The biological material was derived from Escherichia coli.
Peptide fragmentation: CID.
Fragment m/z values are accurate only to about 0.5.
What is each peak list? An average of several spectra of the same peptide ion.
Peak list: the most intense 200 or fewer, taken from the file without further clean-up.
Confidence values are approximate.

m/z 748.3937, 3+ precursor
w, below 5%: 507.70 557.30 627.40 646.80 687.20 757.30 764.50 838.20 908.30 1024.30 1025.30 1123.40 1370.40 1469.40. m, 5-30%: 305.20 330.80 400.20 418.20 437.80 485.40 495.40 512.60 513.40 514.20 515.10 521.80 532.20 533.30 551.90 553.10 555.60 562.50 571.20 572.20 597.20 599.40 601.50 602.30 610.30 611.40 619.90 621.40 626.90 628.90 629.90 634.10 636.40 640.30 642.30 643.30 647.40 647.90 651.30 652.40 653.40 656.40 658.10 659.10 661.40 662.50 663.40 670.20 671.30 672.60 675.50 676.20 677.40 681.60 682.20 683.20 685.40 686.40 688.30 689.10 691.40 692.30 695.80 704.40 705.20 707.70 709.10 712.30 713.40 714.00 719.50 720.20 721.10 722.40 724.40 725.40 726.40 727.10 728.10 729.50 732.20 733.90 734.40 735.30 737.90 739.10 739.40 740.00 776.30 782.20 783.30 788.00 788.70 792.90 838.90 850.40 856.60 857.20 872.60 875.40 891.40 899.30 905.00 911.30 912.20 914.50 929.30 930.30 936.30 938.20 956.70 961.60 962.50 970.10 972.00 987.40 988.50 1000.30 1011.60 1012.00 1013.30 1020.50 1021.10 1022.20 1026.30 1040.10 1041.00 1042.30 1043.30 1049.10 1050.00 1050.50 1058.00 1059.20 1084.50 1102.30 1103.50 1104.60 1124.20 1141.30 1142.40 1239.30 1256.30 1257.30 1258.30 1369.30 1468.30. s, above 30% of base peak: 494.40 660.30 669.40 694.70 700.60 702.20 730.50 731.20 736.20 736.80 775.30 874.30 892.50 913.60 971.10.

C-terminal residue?
Residue: lysine (K).

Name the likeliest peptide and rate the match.
SGGTDNHLFLVDLVDKNLTGK, 99%

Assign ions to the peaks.
305.20: y3
418.20: y4 or b5
494.40: y9 2+
521.80: b10 2+
532.20: y5 or b6
551.90: y10 2+
601.50: y11 2+
628.90: b12 2+
658.10: y12 2+
660.30: y6
661.40: y6 M+1
669.40: b7
685.40: b13 2+
700.60: y19 3+
731.20: y13 2+
757.30: y7-H2O
775.30: y7
776.30: y7 M+1
782.20: b8
788.00: y14 2+
856.60: y15 2+ or b16 2+
874.30: y8
875.40: y8 M+1
911.30: b9-H2O
913.60: y16 2+ or b17 2+
929.30: b9
930.30: b9 M+1
970.10: b18 2+
971.10: y17 2+
987.40: y9
988.50: y9 M+1
1020.50: b19 2+
1042.30: b10
1043.30: b10 M+1
1049.10: b20 2+
1050.00: y19 2+